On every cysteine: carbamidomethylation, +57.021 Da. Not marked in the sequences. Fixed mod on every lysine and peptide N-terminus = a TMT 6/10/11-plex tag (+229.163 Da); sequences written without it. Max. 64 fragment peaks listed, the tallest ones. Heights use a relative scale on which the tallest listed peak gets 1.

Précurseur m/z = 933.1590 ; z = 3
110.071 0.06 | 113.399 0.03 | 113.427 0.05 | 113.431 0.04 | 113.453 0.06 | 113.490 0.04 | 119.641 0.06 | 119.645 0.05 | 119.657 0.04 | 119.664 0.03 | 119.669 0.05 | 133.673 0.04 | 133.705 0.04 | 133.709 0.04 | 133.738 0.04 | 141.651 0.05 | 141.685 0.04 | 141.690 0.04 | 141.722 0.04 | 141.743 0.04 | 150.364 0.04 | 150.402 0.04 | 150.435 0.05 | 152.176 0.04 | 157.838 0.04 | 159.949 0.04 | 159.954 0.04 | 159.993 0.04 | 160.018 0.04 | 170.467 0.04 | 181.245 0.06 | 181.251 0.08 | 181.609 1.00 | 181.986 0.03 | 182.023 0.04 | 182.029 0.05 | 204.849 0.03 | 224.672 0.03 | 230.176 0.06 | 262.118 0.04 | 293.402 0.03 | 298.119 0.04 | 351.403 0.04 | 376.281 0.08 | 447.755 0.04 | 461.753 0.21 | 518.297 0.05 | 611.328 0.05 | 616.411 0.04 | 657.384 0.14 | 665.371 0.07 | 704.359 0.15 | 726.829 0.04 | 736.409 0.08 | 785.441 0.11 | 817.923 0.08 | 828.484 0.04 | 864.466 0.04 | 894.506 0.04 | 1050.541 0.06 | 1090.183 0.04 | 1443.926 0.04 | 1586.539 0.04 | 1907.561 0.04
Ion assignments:
mz,ion
376.281,y1
665.371,y4
736.409,y5
864.466,y6
1050.541,y7
657.384,b4
785.441,b5
461.753,b6++
518.297,b7++
611.328,b9++
704.359,b11++
817.923,b13++
110.071,Imm-H
Candidate: AQIDQHIADGELNLWQASSDK
ID confidence: 0.99
Mods: only the fixed ones; Formula: C116[13C]8H195N31[15N]2O40; Calculated mass: 2796.4448 Da; Explained intensity: 28%; Bond coverage: 12 of 20; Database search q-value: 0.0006; Source protein: L-glyceraldehyde 3-phosphate reductase (gpr, Q8X529); Location: 326-346; Measured neutral mass: 2796.455 Da; Cleavage: one end was not made by the enzyme

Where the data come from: The sample under study is from Escherichia coli. Sample conditions: strain: DH5-alpha; material: cell lysate digest; medium: LB broth. Peptides were produced with trypsin as the protease. The mass spectrometer used was Orbitrap Fusion, with HCD as the fragmentation method.